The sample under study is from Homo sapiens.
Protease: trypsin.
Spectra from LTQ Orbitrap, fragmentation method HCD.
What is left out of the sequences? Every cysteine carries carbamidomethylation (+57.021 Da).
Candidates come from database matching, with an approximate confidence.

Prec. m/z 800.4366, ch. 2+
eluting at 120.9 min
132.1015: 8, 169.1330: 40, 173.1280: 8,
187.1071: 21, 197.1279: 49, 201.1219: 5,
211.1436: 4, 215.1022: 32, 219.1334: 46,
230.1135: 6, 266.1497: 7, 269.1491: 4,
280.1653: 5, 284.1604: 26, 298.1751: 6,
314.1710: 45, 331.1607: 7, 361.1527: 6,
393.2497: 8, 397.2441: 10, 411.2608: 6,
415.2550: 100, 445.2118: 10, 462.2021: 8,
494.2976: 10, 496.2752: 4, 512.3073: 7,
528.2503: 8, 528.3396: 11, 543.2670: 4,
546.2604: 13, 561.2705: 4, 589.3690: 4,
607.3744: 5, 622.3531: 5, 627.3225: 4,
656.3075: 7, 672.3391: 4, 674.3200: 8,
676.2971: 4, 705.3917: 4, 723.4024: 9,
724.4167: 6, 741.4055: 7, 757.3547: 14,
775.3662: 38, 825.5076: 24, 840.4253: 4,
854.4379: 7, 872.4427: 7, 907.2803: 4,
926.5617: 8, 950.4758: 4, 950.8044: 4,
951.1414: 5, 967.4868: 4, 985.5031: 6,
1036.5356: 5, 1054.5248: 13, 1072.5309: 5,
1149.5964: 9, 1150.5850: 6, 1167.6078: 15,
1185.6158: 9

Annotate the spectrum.
y1 132.1015, y2 219.1334, y4 415.2550, y5 528.3396, y8 825.5076, y9 926.5617, b2 215.1022, b3 314.1710, b4 445.2118, b5 546.2604, b6 674.3200, b7 775.3662, b9 985.5031, b10 1072.5309, b11 1185.6158, y2-H2O 201.1219, y4-H2O 397.2441, b5-H2O 528.2503, b6-H2O 656.3075, b7-H2O 757.3547, b9-H2O 967.4868, b10-H2O 1054.5248, b11-H2O 1167.6078, a2 187.1071, internal PV-CO 169.1330, internal PV 197.1279, internal PL 211.1436, internal TQ 230.1135, internal PVS-H2O 266.1497, internal PLS-H2O 280.1653, internal PVS 284.1604, internal PLS 298.1751, internal TQT 331.1607, internal MTQ 361.1527, internal PLSL 411.2608, internal MTQT 462.2021

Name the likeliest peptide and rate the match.
DVVMTQTPLSLPVSL [0.99]

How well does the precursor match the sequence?
The calculated value is m/z 800.4367, and the resulting error is -0.2 ppm.

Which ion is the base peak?
m/z 415.2550 is assigned as y4, that is, the last 4 residues (PVSL), charge 1+.